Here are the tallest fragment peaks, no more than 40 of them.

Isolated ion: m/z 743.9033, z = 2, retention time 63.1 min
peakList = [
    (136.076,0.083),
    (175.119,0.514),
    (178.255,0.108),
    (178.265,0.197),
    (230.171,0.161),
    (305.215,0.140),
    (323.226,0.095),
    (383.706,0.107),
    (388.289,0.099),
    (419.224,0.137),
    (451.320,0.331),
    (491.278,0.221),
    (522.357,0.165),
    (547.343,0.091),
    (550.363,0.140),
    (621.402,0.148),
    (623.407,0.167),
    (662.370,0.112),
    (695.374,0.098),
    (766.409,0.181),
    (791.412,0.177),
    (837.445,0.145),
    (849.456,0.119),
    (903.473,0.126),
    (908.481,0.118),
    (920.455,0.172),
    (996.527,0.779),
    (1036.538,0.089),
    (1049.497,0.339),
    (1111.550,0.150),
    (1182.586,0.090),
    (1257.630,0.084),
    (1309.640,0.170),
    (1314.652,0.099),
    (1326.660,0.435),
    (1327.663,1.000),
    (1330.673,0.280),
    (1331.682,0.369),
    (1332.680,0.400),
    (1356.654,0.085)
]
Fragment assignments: 136.08 (imm(Y)); 175.12 (y1); 305.22 (intact tag); 491.28 (b2); 695.37 (b4); 766.41 (b5); 837.45 (b6); 849.46 (y8); 908.48 (b7); 996.53 (y9); 1036.54 (b8); 1111.55 (y10); 1182.59 (b9-NH3)
Rank 1: (tmtpro)-ADFGAAAQYLR
Chance of being right: 99%
Explained intensity: 32%
Cleavages seen: 9 of 10
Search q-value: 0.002
Source protein: Myosin-6 (Myh6, Q02566)
Species: Mus musculus
Observed mass: 1485.792 Da
Order not fixed by the main ion series: Y9-L10

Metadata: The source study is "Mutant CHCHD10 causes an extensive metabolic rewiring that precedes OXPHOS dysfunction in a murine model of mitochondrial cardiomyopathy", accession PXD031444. The sample derives from Mus musculus. Sample conditions: material: heart. Proteins were proteolysed with trypsin. Acquisition details: instrument Orbitrap Fusion Lumos, fragmentation HCD.